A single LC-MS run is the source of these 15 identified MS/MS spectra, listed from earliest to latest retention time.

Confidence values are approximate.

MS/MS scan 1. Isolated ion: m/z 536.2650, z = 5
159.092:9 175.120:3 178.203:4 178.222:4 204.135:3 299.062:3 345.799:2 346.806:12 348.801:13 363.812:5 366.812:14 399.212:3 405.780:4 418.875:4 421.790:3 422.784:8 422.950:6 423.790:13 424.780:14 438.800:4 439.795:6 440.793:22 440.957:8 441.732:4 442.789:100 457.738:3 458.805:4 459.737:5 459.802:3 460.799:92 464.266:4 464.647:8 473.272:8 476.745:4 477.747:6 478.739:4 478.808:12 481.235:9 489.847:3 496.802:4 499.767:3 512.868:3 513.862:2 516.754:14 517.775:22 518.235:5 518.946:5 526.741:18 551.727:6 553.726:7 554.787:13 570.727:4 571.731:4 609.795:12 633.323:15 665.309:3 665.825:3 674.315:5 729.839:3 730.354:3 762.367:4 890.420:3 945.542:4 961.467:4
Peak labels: 175.120 -> y1 | 399.212 -> y3 | 633.323 -> y5 | 762.367 -> y6 | 890.420 -> y7 | 961.467 -> y8 | 481.235 -> y8++ | 516.754 -> y9++ | 609.795 -> y10++ | 674.315 -> y11++ | 945.542 -> b10 | 473.272 -> b10++ | 665.309 -> y11-H2O++ | 729.839 -> y12-NH3++ | 464.266 -> b10-H2O++ | 159.092 -> immonium W
Candidates: {"GKKATTVTGTPC[Carbamidomethyl]QEWAAQEPHSHR": "90%"}

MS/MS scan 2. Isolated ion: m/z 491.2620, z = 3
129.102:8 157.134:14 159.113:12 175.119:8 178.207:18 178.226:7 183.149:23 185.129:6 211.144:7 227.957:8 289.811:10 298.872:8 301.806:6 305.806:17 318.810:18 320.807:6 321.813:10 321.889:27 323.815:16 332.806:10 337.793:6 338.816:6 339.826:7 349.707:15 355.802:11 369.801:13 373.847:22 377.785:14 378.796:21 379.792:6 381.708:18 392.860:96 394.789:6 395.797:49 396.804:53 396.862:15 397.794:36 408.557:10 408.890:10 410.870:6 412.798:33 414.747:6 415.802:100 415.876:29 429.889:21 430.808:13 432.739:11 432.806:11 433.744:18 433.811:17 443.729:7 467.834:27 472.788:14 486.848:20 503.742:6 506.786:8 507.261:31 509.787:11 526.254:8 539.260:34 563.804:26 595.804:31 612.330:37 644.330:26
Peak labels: 175.119 -> y1 | 381.708 -> y6++ | 503.742 -> y8++ | 539.260 -> y9++ | 595.804 -> y10++ | 644.330 -> y11++ | 429.889 -> y11+++ | 185.129 -> b2 | 507.261 -> b9++ | 349.707 -> y6-CH4SO++ | 563.804 -> y10-CH4SO++ | 612.330 -> y11-CH4SO++ | 157.134 -> a2
Candidates: {"LAPLAEDM[Oxidation]RGNLR": "90%"}

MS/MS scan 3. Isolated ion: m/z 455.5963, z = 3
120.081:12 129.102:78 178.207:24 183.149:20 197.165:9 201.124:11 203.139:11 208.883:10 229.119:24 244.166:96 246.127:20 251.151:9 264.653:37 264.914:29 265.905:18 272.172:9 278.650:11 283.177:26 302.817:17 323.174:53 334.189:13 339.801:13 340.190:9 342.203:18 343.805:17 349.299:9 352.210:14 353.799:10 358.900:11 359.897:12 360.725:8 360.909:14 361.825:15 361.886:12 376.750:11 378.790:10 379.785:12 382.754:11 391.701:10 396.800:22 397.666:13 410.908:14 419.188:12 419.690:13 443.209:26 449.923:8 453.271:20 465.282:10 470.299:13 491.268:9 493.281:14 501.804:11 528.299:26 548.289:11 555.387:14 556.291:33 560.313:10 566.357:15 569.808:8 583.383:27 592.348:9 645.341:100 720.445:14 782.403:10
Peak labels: 203.139 -> y2 | 491.268 -> y4 | 548.289 -> y5 | 645.341 -> y6 | 323.174 -> y6++ | 782.403 -> y7 | 391.701 -> y7++ | 470.299 -> b4 | 583.383 -> b5 | 720.445 -> b6 | 360.725 -> b6++ | 501.804 -> b9++ | 340.190 -> b3-NH3 | 453.271 -> b4-NH3 | 566.357 -> b5-NH3 | 352.210 -> b6-NH3++ | 555.387 -> a5 | 449.923 -> precursor-NH3+++ | 283.177 -> internal PGK | 342.203 -> internal VEI | 443.209 -> internal PGKC[Carbamidomethyl] | 493.281 -> internal EILH | 556.291 -> internal PGKC[Carbamidomethyl]L
Candidates: {"KVEILHPGKC[Carbamidomethyl]LA": "99%"}

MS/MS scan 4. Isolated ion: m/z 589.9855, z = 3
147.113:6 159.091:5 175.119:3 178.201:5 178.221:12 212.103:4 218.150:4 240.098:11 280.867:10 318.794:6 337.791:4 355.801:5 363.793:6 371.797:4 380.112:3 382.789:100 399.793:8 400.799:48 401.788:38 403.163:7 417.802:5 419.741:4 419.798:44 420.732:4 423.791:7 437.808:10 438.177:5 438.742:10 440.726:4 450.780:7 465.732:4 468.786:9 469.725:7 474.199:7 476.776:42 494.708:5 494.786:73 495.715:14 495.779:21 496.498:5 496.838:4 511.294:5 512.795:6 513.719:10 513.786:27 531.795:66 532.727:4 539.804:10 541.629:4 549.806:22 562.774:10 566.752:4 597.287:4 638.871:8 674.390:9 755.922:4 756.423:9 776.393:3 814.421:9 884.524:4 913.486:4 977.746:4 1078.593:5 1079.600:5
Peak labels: 147.113 -> y1 | 884.524 -> y8 | 511.294 -> y9++ | 1078.593 -> y10 | 539.804 -> y10++ | 638.871 -> y12++ | 674.390 -> y13++ | 755.922 -> y14++ | 240.098 -> b2-H2O | 403.163 -> b3-H2O | 474.199 -> b4-H2O | 1079.600 -> y10 13C
Candidates: {"EQYAVVGHSSHIVTLK": "90%"}

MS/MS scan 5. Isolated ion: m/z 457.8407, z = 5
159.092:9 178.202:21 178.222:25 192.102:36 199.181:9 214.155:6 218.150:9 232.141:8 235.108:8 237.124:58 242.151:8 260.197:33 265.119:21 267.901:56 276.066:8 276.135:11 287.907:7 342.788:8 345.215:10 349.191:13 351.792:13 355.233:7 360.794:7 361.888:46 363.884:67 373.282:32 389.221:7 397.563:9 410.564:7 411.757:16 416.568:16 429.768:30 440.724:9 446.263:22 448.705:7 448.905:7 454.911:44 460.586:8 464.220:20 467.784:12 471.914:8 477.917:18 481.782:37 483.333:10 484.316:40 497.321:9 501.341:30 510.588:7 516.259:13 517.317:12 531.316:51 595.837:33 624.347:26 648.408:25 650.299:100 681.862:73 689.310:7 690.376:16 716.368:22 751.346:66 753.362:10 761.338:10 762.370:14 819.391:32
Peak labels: 260.197 -> y2 | 373.282 -> y3 | 501.341 -> y4 | 648.408 -> y5 | 497.321 -> b4 | 446.263 -> b7++ | 481.782 -> b8++ | 531.316 -> b9++ | 595.837 -> b10++ | 397.563 -> b10+++ | 624.347 -> b11++ | 416.568 -> b11+++ | 681.862 -> b12++ | 454.911 -> b12+++ | 819.391 -> b14++ | 483.333 -> y4-H2O | 484.316 -> y4-NH3 | 753.362 -> b13-NH3++ | 355.233 -> internal QLL | 389.221 -> internal FQL
Candidates: {"VRQLKEHAVEGDC[Carbamidomethyl]DFQLLK": "99%"}

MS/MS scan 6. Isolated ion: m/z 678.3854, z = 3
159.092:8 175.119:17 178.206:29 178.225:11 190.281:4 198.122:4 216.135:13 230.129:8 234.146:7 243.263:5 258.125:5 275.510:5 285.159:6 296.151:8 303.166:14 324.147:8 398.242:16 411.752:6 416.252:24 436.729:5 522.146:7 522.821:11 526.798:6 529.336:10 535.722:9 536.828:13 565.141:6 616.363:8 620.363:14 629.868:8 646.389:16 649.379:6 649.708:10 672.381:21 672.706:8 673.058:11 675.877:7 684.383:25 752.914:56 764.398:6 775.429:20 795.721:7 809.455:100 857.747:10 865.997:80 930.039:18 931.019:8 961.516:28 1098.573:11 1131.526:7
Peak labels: 175.119 -> y1 | 646.389 -> y6 | 775.429 -> y7 | 961.516 -> y8 | 1098.573 -> y9 | 684.383 -> y11++ | 752.914 -> y12++ | 809.455 -> y13++ | 865.997 -> y14++ | 930.039 -> y15++ | 620.363 -> y15+++ | 649.379 -> y16+++ | 303.166 -> b3 | 416.252 -> b4 | 529.336 -> b5 | 411.752 -> b7++ | 536.828 -> b9++ | 629.868 -> b10++ | 675.877 -> y11-NH3++ | 285.159 -> b3-H2O | 398.242 -> b4-H2O | 672.381 -> precursor-H2O+++ | 672.706 -> precursor-NH3+++ | 216.135 -> internal SK | 296.151 -> internal HW-CO | 324.147 -> internal HW | 159.092 -> immonium W | 649.708 -> y16+++ 13C
Candidates: {"SSKIIHRIHWESASLLR": "99%"}

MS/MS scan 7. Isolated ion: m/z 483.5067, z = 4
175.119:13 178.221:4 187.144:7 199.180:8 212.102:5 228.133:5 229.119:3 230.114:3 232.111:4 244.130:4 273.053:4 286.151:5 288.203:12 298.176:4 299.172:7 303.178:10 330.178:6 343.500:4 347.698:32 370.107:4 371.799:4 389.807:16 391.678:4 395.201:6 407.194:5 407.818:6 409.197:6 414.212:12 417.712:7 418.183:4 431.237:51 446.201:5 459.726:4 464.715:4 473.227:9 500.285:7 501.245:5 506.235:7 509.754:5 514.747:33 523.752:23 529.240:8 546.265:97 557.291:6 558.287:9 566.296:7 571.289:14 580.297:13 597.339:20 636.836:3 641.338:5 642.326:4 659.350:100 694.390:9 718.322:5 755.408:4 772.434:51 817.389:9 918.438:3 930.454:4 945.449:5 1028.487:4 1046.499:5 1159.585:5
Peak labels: 175.119 -> y1 | 303.178 -> y2 | 431.237 -> y3 | 546.265 -> y4 | 659.350 -> y5 | 330.178 -> y5++ | 772.434 -> y6 | 244.130 -> b2 | 558.287 -> b5 | 718.322 -> b6 | 817.389 -> b7 | 409.197 -> b7++ | 945.449 -> b8 | 473.227 -> b8++ | 1046.499 -> b9 | 523.752 -> b9++ | 1159.585 -> b10 | 580.297 -> b10++ | 636.836 -> b11++ | 286.151 -> y2-NH3 | 414.212 -> y3-NH3 | 529.240 -> y4-NH3 | 641.338 -> y5-H2O | 642.326 -> y5-NH3 | 755.408 -> y6-NH3 | 464.715 -> b8-NH3++ | 1028.487 -> b9-H2O | 514.747 -> b9-H2O++ | 571.289 -> b10-H2O++ | 212.102 -> internal QT-H2O | 228.133 -> internal VQ | 229.119 -> internal LD | 230.114 -> internal QT
Candidates: {"KDKADC[Carbamidomethyl]VQTLLLDQQR": "99%"}

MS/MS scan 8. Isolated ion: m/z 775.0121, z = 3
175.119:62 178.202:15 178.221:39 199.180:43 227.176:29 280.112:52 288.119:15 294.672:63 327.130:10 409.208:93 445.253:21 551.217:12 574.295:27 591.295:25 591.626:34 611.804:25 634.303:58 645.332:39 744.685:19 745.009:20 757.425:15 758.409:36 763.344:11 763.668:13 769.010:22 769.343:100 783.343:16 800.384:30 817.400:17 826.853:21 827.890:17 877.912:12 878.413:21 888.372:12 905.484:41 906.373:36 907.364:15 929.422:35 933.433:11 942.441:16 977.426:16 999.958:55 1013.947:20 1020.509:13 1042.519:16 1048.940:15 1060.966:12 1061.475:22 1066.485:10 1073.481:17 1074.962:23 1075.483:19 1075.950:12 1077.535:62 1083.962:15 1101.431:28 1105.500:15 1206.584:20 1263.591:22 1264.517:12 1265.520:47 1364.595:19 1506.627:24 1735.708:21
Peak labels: 175.119 -> y1 | 294.672 -> y4++ | 817.400 -> y7 | 409.208 -> y7++ | 611.804 -> y10++ | 634.303 -> y15+++ | 1101.431 -> b8 | 551.217 -> b8++ | 1506.627 -> b11 | 1735.708 -> b14 | 1074.962 -> b17++ | 800.384 -> y7-NH3 | 929.422 -> y8-NH3 | 1042.519 -> y9-NH3 | 877.912 -> y14-NH3++ | 942.441 -> y15-NH3++ | 999.958 -> y16-NH3++ | 1073.481 -> y17-NH3++ | 280.112 -> a2 | 769.010 -> precursor-H2O+++ | 769.343 -> precursor-NH3+++ | 878.413 -> y14-NH3++ 13C
Candidates: {"C[Carbamidomethyl]FDETRYEYLEGGDRWAR": "90%"}
Likely interfering peptide: ADTGEGDFLAEGGGVR [z=2] - 288.119 -> b3 | 445.253 -> y5 | 574.295 -> y6 | 645.332 -> y7 | 905.484 -> y9 | 977.426 -> b10 | 1020.509 -> y10 | 1077.535 -> y11 | 1206.584 -> y12 | 1263.591 -> y13

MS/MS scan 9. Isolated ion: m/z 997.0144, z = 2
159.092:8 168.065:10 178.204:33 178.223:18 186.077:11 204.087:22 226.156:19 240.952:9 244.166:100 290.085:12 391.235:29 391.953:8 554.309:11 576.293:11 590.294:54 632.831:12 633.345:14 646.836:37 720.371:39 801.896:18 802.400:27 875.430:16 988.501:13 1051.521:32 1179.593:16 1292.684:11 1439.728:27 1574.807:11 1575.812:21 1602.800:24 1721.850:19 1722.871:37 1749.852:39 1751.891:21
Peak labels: 244.166 -> y2 | 391.235 -> y3 | 1051.521 -> b9 | 1179.593 -> b10 | 590.294 -> b10++ | 646.836 -> b11++ | 1439.728 -> b12 | 720.371 -> b12++ | 1602.800 -> b13 | 801.896 -> b13++ | 1749.852 -> b14 | 875.430 -> b14++ | 226.156 -> y2-H2O | 576.293 -> b5-NH3 | 1574.807 -> a13 | 988.501 -> precursor-NH3++ | 802.400 -> b13++ 13C | 1575.812 -> a13 13C
Candidates: {"VREAHLTEDQIFYFPK": "90%"}

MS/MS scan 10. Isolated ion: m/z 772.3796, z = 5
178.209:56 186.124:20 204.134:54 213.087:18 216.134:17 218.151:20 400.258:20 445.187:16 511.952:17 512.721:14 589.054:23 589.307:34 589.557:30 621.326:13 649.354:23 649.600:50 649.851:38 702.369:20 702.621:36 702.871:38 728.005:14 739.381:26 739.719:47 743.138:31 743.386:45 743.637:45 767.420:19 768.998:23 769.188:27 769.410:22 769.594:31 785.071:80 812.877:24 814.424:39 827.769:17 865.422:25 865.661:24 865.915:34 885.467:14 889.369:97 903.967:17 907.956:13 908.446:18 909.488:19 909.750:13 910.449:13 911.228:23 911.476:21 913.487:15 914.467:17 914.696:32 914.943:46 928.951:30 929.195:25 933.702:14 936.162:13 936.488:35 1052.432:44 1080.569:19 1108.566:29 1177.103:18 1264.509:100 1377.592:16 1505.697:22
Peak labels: 204.134 -> y2 | 400.258 -> y4 | 767.420 -> y13++ | 511.952 -> y13+++ | 913.487 -> y15++ | 1108.566 -> y19++ | 739.381 -> y19+++ | 1177.103 -> y20++ | 785.071 -> y20+++ | 827.769 -> y21+++ | 936.162 -> y24+++ | 889.369 -> b7 | 445.187 -> b7++ | 1052.432 -> b8 | 1264.509 -> b10 | 1377.592 -> b11 | 1505.697 -> b12 | 186.124 -> y2-H2O | 812.877 -> b13-H2O++ | 739.719 -> y19+++ 13C | 936.488 -> y24+++ 13C
Candidates: {"C[Carbamidomethyl]SLRPC[Carbamidomethyl]DYPDIKHGGLYYESMRRPYFPVPVGK": "90%"}

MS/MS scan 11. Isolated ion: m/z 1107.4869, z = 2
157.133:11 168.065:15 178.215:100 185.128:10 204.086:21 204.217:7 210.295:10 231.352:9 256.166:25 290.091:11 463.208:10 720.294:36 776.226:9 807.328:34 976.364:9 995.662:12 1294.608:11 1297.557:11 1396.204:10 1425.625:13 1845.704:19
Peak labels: 463.208 -> y4 | 720.294 -> y6 | 807.328 -> y7 | 1845.704 -> y16 | 185.128 -> b2 | 256.166 -> b3 | 157.133 -> a2
Candidates: {"AIAIASDM[Oxidation]QDDFISPC[Carbamidomethyl]GAC[Carbamidomethyl]R": "90%"}

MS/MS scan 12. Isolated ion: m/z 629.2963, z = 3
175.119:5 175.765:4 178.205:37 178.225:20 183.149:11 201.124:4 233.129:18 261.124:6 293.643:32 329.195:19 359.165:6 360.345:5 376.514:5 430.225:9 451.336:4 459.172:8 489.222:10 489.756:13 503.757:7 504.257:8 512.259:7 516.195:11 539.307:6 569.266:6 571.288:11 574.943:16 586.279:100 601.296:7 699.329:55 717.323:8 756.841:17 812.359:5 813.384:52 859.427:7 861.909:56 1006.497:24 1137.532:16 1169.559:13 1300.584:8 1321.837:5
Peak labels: 175.119 -> y1 | 329.195 -> y3 | 489.222 -> y4 | 586.279 -> y5 | 293.643 -> y5++ | 717.323 -> y6 | 359.165 -> y6++ | 756.841 -> y12++ | 813.384 -> y13++ | 861.909 -> y14++ | 574.943 -> y14+++ | 261.124 -> b2 | 859.427 -> b7 | 430.225 -> b7++ | 1169.559 -> b9 | 1300.584 -> b10 | 699.329 -> b11++ | 233.129 -> a2
Candidates: {"YPLDVRDYFMPC[Carbamidomethyl]PGR": "95%"}

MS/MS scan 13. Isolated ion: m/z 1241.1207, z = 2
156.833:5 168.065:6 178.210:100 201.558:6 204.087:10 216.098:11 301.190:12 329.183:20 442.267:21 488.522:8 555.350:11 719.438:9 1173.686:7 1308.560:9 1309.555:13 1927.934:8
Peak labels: 1308.560 -> y11 | 216.098 -> b2 | 329.183 -> b3 | 442.267 -> b4 | 555.350 -> b5 | 1173.686 -> b10 | 301.190 -> a3 | 1309.555 -> y11 13C
Candidates: {"NTLIIYLDKVSHSEDDC[Carbamidomethyl]IAFK": "90%"}

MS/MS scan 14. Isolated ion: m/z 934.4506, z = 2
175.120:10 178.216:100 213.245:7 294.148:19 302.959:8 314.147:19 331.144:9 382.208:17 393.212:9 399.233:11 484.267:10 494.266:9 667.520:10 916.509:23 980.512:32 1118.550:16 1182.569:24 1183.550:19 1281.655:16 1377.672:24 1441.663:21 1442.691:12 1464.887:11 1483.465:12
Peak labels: 294.148 -> y2 | 393.212 -> y3 | 494.266 -> y4 | 980.512 -> y8 | 1182.569 -> y10 | 1281.655 -> y11 | 1441.663 -> y12 | 314.147 -> b4 | 916.509 -> y8-CH4SO | 1377.672 -> y12-CH4SO | 331.144 -> internal GLC[Carbamidomethyl]
Candidates: {"AGQGLC[Carbamidomethyl]VSDPFELTVM[Oxidation]K": "99%"}

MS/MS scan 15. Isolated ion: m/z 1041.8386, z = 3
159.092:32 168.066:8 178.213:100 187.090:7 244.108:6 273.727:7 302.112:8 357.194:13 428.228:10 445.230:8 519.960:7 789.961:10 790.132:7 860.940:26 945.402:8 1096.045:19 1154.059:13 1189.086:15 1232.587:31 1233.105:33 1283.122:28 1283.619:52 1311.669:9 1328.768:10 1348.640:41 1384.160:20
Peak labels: 445.230 -> y8++ | 860.940 -> y17++ | 1096.045 -> y21++ | 1189.086 -> y23++ | 1232.587 -> y24++ | 1283.122 -> y25++ | 1348.640 -> y26++ | 1384.160 -> y27++ | 357.194 -> b3 | 428.228 -> b4 | 244.108 -> internal GW | 159.092 -> immonium W | 1283.619 -> y25++ 13C
Candidates: {"LGWAMTSADLNQDGYGDLVVGAPGYSRPGR": "90%"}

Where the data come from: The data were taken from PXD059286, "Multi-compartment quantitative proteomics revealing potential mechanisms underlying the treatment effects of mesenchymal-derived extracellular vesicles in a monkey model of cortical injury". Sampled organism(s): Macaca mulatta. Recorded for this sample: material: depleted plasma; health: cortical injury of primary motor cortex; time: 14 days after injury (before second infusion). Proteolytic enzyme: trypsin. Peptides were fragmented with HCD and the spectra were recorded on Orbitrap Fusion Lumos.